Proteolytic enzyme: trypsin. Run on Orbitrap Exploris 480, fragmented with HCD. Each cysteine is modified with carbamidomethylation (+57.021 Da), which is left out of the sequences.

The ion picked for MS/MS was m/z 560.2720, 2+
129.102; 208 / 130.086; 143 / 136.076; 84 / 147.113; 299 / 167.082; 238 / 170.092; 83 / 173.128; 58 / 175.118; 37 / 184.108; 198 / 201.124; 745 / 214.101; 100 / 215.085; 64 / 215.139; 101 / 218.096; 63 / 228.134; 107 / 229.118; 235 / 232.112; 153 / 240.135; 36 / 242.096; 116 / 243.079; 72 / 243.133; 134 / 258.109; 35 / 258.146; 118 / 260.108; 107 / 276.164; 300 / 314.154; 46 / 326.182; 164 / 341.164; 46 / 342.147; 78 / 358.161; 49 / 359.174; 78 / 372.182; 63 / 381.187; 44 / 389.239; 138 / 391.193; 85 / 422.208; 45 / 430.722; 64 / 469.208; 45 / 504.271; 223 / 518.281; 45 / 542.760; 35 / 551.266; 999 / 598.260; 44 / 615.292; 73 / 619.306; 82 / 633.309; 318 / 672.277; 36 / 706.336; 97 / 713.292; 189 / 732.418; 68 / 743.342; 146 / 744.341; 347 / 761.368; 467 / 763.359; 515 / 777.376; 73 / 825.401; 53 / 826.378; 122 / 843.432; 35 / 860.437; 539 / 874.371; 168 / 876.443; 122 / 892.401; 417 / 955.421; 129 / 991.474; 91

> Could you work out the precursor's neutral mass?
First m/z − 1.00728, then × 2: 1118.529 Da.

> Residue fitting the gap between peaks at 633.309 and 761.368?
The interval measures 128.059 and matches glutamine (Q), residue mass 128.059.

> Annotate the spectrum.
129.10 y1-H2O, 130.09 y1-NH3, 147.11 y1, 201.12 int. DL-CO, 215.14 int. LE-CO, 228.13 int. VQ, 229.12 int. DL, 232.11 a2, 242.10 b2-H2O, 243.08 b2-NH3, 243.13 int. LE, 258.11 int. QE, 258.15 y2-H2O, 260.11 b2, 341.16 b3-H2O, 342.15 b3-NH3, 358.16 int. EDL, 359.17 b3, 372.18 y6-H2O 2+, 381.19 y6 2+, 389.24 y3, 422.21 y7-NH3 2+, 430.72 y7 2+, 504.27 y4, 551.27 prec-H2O 2+, 598.26 b5-H2O, 633.31 y5, 713.29 b6-H2O, 744.34 y6-NH3, 761.37 y6, 826.38 b7-H2O, 860.44 y7, 955.42 b8-H2O, 991.47 y8

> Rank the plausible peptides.
QMVQEDLEK (near certain)

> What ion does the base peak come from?
m/z 551.266, ion prec-H2O 2+, the whole peptide after loss of water.